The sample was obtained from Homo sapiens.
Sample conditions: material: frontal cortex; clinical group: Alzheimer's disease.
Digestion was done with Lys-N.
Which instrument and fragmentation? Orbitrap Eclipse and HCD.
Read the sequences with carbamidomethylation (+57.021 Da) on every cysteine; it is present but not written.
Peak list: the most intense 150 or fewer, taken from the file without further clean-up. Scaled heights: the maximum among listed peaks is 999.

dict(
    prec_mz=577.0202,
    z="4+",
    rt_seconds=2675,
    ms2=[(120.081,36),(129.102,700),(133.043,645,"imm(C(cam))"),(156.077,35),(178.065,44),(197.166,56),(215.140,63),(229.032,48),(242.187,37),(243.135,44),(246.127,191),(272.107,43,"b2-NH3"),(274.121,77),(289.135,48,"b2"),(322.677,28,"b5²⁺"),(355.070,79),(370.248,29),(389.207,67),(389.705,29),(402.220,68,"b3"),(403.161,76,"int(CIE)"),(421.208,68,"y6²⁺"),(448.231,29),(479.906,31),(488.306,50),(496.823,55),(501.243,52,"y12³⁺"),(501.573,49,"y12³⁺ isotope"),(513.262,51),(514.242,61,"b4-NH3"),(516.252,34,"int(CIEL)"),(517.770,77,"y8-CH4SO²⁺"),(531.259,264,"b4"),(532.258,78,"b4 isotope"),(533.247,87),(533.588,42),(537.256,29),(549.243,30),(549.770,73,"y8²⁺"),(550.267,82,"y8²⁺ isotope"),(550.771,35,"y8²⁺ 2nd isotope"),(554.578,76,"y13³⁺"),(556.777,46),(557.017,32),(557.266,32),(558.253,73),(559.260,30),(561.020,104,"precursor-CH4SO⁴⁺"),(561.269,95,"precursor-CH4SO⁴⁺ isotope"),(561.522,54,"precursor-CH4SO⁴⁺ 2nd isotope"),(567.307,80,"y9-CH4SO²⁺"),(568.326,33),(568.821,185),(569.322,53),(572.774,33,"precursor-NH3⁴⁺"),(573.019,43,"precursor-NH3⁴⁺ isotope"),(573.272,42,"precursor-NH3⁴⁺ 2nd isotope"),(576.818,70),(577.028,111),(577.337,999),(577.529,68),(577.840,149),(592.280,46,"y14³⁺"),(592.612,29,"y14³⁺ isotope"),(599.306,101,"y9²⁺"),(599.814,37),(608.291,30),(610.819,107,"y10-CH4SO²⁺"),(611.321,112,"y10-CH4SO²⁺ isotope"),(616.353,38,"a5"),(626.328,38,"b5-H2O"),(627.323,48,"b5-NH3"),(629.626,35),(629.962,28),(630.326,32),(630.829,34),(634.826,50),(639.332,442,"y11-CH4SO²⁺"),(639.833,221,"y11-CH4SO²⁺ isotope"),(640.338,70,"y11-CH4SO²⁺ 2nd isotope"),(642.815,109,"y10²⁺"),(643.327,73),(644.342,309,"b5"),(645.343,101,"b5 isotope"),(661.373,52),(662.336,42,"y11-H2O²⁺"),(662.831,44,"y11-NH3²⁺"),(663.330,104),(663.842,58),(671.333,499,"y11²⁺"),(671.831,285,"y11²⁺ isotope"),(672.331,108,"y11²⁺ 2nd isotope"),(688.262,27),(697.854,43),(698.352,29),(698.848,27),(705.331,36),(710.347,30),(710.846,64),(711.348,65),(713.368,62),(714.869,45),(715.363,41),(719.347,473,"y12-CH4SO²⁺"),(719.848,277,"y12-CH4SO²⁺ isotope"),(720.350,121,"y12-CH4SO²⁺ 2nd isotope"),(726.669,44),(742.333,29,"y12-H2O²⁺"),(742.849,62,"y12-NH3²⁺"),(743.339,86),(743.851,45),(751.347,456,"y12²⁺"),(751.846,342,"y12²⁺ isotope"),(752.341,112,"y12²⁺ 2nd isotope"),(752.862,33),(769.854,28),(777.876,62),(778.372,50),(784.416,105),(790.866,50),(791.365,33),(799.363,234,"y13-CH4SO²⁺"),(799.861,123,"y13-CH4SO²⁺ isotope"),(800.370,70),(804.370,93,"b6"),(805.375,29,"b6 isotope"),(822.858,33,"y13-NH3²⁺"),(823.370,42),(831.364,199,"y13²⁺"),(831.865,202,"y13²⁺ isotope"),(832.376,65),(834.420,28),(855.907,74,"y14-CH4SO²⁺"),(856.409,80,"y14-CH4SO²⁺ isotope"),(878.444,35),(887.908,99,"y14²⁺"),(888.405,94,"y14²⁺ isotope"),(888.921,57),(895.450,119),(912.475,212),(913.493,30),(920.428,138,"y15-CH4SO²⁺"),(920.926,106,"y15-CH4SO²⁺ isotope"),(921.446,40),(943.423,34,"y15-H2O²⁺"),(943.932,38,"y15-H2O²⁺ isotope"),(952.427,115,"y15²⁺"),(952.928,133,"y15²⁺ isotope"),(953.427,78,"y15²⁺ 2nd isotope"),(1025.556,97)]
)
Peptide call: KCIELCCGSVKEM[+15.9949]RERYA
Match probability: 0.99
Modifications: oxidation on M13
Calculated monoisotopic mass: 2304.0483 Da
Share of listed intensity explained: 59%
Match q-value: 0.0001
Protein: Sodium/potassium-transporting ATPase subunit alpha-1 (ATP1A1, P05023)
Protein positions: 458-475
Taxon: Homo sapiens
Observed mass: 2304.052 Da
Residues whose order the peaks leave open: K1-C2, K11-E12, M13-A18